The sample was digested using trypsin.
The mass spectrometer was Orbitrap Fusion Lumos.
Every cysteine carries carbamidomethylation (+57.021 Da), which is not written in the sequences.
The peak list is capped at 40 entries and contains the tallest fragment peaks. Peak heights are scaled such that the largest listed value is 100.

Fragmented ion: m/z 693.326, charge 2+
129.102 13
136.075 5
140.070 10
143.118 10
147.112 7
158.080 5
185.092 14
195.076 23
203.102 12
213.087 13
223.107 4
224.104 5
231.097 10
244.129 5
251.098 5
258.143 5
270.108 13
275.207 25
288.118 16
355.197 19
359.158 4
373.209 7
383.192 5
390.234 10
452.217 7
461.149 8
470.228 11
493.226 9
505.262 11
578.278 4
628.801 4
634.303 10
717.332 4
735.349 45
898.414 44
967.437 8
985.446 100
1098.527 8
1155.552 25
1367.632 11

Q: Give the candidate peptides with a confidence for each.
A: ETGLSYTEDDKK, probability 99%

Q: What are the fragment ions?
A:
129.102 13 y1-H2O
136.075 5 imm. Y
140.070 10 unknown
143.118 10 unknown
147.112 7 y1
158.080 5 unknown
185.092 14 unknown
195.076 23 unknown
203.102 12 a2
213.087 13 b2-H2O
223.107 4 unknown
224.104 5 unknown
231.097 10 b2
244.129 5 internal-DK
251.098 5 unknown
258.143 5 internal-GLS
270.108 13 b3-H2O
275.207 25 y2
288.118 16 b3
355.197 19 unknown
359.158 4 internal-DDK
373.209 7 y3-NH3
383.192 5 b4-H2O
390.234 10 y3
452.217 7 unknown
461.149 8 internal-TEDD
470.228 11 b5-H2O
493.226 9 y8++
505.262 11 y4
578.278 4 y10++
628.801 4 y11++
634.303 10 y5
717.332 4 unknown
735.349 45 y6
898.414 44 y7
967.437 8 y8-H2O
985.446 100 y8
1098.527 8 y9
1155.552 25 y10
1367.632 11 unknown

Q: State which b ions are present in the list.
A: b2 and b3.